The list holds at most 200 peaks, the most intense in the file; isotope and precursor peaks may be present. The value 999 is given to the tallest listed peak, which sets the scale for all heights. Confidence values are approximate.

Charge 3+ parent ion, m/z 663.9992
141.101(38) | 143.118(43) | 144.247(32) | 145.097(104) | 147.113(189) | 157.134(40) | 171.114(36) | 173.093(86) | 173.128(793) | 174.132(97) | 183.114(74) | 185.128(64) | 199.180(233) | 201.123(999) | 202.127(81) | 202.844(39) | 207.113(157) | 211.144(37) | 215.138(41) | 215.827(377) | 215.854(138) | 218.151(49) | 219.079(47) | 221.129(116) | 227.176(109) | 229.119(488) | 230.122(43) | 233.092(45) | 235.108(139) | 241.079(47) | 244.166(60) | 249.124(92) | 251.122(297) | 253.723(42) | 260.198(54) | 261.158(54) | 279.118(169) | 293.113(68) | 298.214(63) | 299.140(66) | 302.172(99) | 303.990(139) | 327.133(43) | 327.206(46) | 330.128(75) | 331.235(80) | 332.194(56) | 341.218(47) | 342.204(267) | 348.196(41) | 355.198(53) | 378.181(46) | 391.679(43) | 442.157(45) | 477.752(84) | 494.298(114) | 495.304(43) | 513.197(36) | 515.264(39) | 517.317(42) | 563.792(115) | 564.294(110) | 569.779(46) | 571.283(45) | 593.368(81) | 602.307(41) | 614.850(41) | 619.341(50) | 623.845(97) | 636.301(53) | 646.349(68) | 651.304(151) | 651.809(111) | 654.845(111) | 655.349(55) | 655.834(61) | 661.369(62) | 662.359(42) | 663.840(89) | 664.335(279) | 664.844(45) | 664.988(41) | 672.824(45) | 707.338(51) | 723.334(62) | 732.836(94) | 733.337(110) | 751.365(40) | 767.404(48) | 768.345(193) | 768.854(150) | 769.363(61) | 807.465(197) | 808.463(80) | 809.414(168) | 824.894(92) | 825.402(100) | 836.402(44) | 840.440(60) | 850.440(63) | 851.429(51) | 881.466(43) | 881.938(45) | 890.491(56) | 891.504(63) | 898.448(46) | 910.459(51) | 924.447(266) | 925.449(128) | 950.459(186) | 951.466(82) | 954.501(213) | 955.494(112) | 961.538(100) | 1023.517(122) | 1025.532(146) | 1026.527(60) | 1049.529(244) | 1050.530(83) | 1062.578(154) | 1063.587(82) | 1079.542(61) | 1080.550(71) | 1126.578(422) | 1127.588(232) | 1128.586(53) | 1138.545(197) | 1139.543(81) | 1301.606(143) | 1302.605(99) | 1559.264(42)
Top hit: DLLIAYYDVDYEK(cam)NAK
Chance of being right: 90%
Could also be: none
Modifications: carbamidomethylation on K13 | Molecular formula: C91H136N20O30 | Calculated monoisotopic mass: 1988.9731 Da | Explained intensity: 32% | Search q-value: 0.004 | Protein: Protein disulfide-isomerase A3 (PDIA3, P38657) | Taxon: Bos taurus | Precursor neutral mass: 1988.976 Da
Peak assignments: 147.113 (y_1); 218.151 (y_2); 332.194 (y_3); 517.317 (y_4); 646.349 (y_5); 809.414 (y_6); 924.447 (y_7); 1023.517 (y_8); 1138.545 (y_9); 569.779 (y_9²⁺); 1301.606 (y_10); 651.304 (y_10²⁺); 732.836 (y_11²⁺); 768.345 (y_12²⁺); 824.894 (y_13²⁺); 229.119 (b_2); 342.204 (b_3); 201.123 (a_2); 298.214 (int LIA); 330.128 (int DVD); 348.196 (int IAY); 513.197 (int AYYD); 202.127 (a_2 iso1); 230.122 (b_2 iso1); 651.809 (y_10²⁺ iso1); 733.337 (y_11²⁺ iso1); 825.402 (y_13²⁺ iso1); 925.449 (y_7 iso1); 1139.543 (y_9 iso1); 1302.605 (y_10 iso1)

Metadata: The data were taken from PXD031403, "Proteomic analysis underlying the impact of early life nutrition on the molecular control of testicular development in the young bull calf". The biological source of the sample is Bos taurus. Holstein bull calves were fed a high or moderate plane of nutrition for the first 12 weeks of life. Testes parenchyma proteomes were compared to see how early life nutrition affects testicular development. The sample: material: testes parenchyma. Digested with trypsin. Tandem mass spectra were obtained on Q Exactive by means of HCD fragmentation.